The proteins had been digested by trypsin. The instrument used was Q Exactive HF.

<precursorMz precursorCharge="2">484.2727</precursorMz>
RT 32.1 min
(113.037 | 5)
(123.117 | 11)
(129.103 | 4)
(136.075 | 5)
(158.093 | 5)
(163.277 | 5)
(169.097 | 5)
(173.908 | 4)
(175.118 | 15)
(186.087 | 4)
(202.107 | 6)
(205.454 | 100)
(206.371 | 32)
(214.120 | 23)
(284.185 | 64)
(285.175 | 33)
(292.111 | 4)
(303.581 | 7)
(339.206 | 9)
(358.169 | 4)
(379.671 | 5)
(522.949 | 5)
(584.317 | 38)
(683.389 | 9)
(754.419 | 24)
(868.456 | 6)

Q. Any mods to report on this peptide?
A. No reportable modification.

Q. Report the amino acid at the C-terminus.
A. R, arginine.

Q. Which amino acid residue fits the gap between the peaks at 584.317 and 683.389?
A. The match is valine (V): gap 99.072, residue mass 99.068.

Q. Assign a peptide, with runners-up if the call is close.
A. VNAVVYFR
P(correct): 0.99

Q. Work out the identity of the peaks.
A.
* 175.118 = y1
* 584.317 = y4
* 683.389 = y5
* 754.419 = y6
* 868.456 = y7
* 214.120 = b2
* 158.093 = y1-NH3
* 136.075 = Y immonium